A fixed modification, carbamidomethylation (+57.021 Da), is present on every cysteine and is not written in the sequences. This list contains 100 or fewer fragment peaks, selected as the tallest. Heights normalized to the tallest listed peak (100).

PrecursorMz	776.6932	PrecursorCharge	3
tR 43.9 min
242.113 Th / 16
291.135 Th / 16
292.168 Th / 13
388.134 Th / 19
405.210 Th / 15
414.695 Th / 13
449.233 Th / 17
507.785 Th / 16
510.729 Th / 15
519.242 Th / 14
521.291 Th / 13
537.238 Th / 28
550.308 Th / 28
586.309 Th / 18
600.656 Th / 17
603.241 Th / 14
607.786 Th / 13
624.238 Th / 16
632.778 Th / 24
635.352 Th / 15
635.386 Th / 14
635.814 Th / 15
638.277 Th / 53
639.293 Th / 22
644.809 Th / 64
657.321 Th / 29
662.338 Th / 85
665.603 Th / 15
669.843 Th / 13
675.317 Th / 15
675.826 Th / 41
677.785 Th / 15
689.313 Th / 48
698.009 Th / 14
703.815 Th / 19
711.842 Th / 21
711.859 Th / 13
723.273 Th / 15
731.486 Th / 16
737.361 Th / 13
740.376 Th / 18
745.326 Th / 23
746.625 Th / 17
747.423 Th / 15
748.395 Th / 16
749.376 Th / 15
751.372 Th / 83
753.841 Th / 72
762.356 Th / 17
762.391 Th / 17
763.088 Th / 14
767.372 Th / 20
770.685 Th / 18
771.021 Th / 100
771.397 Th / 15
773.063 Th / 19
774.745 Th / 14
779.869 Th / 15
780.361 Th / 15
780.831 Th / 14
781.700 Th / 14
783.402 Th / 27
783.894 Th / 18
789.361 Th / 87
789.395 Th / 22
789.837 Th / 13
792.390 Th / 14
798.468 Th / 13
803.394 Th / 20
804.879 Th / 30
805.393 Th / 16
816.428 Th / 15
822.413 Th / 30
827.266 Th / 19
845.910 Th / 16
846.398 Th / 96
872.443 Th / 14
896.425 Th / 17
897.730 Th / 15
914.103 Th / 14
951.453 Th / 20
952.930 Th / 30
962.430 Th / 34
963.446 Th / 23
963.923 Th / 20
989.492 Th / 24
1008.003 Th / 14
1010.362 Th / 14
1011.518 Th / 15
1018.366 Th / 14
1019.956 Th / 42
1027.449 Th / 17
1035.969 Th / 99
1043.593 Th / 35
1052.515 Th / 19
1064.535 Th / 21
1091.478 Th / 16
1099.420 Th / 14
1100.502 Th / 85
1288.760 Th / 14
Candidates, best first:
1) KEFSNDREEELEAITMDSGK, 99%
Modified residues: none
Molecular formula: C96H154N26O39S
Precursor mass error: -0.4 ppm
Matched intensity: 39%
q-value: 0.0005
Measured neutral mass: 2327.058 Da
Residues whose order the peaks leave open: S4-E10, M16-G19
Fragment ions: [(388.13, "int(EEE)"), (405.21, "b3"), (537.24, "y5"), (632.78, "b10²⁺"), (638.28, "y6"), (689.31, "b11²⁺"), (745.33, "b12-NH3²⁺"), (751.37, "y7"), (753.84, "b12²⁺"), (770.69, "parent-H2O³⁺"), (771.02, "parent-NH3³⁺"), (780.36, "b13-H2O²⁺"), (780.83, "b13-NH3²⁺"), (789.36, "b13²⁺"), (822.41, "y8"), (845.91, "b14²⁺"), (896.43, "b15²⁺"), (951.45, "y9"), (952.93, "b16-H2O²⁺"), (962.43, "y17²⁺"), (1027.45, "y18-NH3²⁺"), (1035.97, "y18²⁺"), (1064.54, "y10"), (1091.48, "b19²⁺"), (1100.50, "y19²⁺")]

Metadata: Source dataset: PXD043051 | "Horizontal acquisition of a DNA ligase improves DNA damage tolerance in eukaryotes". This one is from Adineta vaga. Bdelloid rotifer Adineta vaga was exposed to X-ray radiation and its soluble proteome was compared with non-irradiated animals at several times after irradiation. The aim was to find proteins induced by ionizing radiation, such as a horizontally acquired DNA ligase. The sample: material: whole animal soluble protein extract. The digesting enzyme was trypsin. The mass spectrometer used for acquisition was timsTOF Pro.